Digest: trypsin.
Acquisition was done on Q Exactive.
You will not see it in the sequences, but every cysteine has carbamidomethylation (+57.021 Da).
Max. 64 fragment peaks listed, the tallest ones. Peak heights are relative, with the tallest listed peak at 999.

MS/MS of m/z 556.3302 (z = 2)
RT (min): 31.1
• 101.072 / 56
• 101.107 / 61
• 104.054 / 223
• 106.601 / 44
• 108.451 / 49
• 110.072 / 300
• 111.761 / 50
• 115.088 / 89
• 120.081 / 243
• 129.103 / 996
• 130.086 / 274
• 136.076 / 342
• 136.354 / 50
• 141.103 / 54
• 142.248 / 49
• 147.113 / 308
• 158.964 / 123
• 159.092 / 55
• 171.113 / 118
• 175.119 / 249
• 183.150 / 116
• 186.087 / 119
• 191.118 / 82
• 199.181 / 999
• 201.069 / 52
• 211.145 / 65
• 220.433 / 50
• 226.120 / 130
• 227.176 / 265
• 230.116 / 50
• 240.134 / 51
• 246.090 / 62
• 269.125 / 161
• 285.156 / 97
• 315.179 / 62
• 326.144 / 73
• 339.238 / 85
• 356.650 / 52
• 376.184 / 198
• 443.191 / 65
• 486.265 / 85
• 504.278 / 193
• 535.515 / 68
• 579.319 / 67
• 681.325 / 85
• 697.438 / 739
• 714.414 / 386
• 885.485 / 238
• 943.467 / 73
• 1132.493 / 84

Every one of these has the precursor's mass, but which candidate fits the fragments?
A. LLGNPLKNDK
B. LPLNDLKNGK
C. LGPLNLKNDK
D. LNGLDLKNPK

Select A (LLGNPLKNDK).

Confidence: 99%
Annotation:
| m/z | ion |
|---|---|
| 147.113 | y1 |
| 376.184 | y3 |
| 504.278 | y4 |
| 714.414 | y6 |
| 885.485 | y8 |
| 227.176 | b2 |
| 129.103 | y1-H2O |
| 130.086 | y1-NH3 |
| 486.265 | y4-H2O |
| 199.181 | a2 |
| 269.125 | int. GNP |
| 285.156 | int. LGN |
| 339.238 | int. PLK |
| 101.107 | imm. K |